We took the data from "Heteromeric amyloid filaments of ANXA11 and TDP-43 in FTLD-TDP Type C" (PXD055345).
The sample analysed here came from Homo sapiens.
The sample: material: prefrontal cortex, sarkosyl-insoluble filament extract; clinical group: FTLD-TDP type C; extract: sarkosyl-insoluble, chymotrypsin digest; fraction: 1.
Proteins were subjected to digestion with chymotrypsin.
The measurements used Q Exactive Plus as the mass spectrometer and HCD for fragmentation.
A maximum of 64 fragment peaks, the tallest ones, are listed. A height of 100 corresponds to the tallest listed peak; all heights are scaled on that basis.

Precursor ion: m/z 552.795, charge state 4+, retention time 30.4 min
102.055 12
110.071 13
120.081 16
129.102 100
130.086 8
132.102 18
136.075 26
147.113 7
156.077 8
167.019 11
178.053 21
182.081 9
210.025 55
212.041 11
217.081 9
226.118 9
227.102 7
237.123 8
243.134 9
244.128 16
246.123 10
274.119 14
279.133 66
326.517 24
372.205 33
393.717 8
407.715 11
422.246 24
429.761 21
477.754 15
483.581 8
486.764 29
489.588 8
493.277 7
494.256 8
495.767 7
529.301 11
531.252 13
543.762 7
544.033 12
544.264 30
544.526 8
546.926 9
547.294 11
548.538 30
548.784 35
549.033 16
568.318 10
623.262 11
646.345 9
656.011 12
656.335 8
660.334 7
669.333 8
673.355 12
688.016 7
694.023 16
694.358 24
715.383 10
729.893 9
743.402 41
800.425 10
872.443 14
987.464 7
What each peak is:
132.102,y1 +L
646.345,y5
743.402,y6 +P
372.205,y6^2
872.443,y7 +E
987.464,y8 +D
529.301,y13^3
694.023,y17^3
244.128,b2 +KD
623.262,b5 +TYN[Deamidated]
547.294,b9^2
226.118,b2-H2O
227.102,b2-NH3
660.334,b11-NH3^2
548.538,precursor-NH3^4
102.055,imm E
136.075,imm Y
548.784,precursor-NH3^4 iso1
549.033,precursor-NH3^4 iso2
694.358,y17^3 iso1
Leading candidate: KDTYN[Deamidated]KLKTKDEPQRETL
Match confidence: 80%
Precursor neutral mass: 2207.151 Da